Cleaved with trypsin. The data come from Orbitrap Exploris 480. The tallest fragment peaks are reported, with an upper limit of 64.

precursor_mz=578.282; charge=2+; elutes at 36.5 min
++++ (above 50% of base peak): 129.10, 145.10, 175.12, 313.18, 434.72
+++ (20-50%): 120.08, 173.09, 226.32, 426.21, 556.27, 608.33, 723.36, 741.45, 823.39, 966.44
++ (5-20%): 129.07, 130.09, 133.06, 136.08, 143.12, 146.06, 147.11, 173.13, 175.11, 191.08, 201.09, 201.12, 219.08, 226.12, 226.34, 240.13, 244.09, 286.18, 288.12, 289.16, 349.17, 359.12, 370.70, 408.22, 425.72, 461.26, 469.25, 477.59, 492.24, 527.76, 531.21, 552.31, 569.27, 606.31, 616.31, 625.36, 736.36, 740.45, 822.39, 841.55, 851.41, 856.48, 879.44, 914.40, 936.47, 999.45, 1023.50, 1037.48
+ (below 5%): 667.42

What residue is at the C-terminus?
Arginine, written R.

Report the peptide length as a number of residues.
Number of residues: 9.

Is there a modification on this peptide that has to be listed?
No.

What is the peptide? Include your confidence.
TADQDFFRR
Reliability: 99%
Alternative assignments: none in contention

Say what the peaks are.
- imm(F), 120.08
- a_2, 145.10
- b_2, 173.09
- y_1, 175.12
- DQ internal, 244.09
- b_3, 288.12
- y_4++, 313.18
- DQD internal, 359.12
- y_5++, 370.70
- y_6-H2O++, 425.72
- y_6-NH3++, 426.21
- y_6++, 434.72
- y_3-NH3, 461.26
- y_7++, 492.24
- y_8++, 527.76
- b_5, 531.21
- prec-H2O++, 569.27
- y_4-NH3, 608.33
- y_4, 625.36
- y_5-NH3, 723.36
- y_6-NH3, 851.41
- y_7-NH3, 966.44
- y_8-NH3, 1037.48

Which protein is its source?
Microtubule-associated protein 1A (Map1a, P34926), residues 2677 to 2685.

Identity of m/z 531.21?
At m/z 531.21: b_5, corresponding to the first 5 residues (TADQD), charge 1+.

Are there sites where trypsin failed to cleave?
The peptide has 1, after R8.